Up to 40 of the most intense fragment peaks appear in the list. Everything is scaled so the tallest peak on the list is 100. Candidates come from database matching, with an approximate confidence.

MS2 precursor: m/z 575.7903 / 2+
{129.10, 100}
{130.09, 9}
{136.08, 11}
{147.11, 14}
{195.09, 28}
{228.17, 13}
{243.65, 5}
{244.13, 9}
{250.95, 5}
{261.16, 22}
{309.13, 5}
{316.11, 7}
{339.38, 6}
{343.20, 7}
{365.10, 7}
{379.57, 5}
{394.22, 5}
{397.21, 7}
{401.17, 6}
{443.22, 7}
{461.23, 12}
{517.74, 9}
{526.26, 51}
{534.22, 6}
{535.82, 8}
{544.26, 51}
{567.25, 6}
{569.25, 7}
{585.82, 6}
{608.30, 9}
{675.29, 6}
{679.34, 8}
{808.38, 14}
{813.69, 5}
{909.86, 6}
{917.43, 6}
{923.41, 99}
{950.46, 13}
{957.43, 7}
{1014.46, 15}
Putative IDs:
1. VKDEAFAENK	very high, 99%
Modifications: none; Molecular formula: C50H79N13O18; Calculated mass: 1149.5666 Da; Error: -0.5 ppm; Cleavages seen: 8 of 9; Protein match: Homoserine dehydrogenase (HOM6, Q5AIA2); Species: Candida albicans; Measured neutral mass: 1149.566 Da; Order not fixed by the main ion series: A7-E8
Identified fragments:
147.11 y1
261.16 y2
461.23 y4
608.30 y5
679.34 y6
808.38 y7
923.41 y8
526.26 y9++
228.17 b2
343.20 b3
129.10 y1-H2O
130.09 y1-NH3
244.13 y2-NH3
443.22 y4-H2O
517.74 y9-NH3++
316.11 internal DEA

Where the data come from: Organism of origin: Candida albicans. Conditions of this sample: strain: SC5314; material: biofilm-derived extracellular vesicles; medium: RPMI 1640 with HEPES; time: 48 h biofilm growth. The enzyme used for digestion was trypsin. The instrument used was Q Exactive HF.